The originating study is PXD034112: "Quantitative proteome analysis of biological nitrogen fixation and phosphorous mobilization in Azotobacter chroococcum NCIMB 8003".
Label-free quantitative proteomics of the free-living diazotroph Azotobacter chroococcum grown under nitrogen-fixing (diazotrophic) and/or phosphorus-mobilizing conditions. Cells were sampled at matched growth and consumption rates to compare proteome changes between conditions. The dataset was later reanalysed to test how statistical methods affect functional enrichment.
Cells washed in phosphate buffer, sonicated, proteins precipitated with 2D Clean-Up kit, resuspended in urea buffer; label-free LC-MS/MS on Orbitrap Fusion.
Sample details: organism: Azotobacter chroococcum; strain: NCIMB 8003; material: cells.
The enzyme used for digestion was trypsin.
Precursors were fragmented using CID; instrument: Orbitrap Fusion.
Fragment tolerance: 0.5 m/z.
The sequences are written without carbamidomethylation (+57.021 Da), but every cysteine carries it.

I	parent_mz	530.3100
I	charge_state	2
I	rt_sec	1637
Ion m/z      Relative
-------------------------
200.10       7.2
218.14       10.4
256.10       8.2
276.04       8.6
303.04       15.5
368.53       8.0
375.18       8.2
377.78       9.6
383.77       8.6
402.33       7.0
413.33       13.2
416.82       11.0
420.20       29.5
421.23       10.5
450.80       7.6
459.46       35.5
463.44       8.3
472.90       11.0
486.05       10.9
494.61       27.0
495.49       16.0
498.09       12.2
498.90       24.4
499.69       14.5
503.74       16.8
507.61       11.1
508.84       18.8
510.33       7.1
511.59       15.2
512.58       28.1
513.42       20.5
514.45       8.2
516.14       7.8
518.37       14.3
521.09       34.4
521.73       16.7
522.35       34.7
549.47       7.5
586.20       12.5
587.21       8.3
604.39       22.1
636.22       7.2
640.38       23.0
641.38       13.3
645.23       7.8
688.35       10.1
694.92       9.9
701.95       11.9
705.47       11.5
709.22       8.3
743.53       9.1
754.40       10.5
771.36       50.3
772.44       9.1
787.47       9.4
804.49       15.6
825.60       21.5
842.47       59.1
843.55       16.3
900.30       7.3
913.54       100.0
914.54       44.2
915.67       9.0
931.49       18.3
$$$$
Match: AALVREMAAK - 0.99
Modified residues: none
Mass error: +14.0 ppm
Share of listed intensity explained: 46%
Cleavages seen: 8 of 9
Neutral mass: 1058.605 Da
Order not shown by the fragments: none
Fragment ions: 200.10 = y2-H2O | 218.14 = y2 | 256.10 = b3 | 402.33 = y4-H2O | 420.20 = y4 | 421.23 = y4 isotope | 459.46 = y8^2 | 521.09 = prec-H2O^2 | 549.47 = y5 | 640.38 = b6 | 688.35 = y6-NH3 | 705.47 = y6 | 754.40 = b7-NH3 | 771.36 = b7 | 772.44 = b7 isotope | 804.49 = y7 | 842.47 = b8 | 843.55 = b8 isotope | 913.54 = b9 | 914.54 = b9 isotope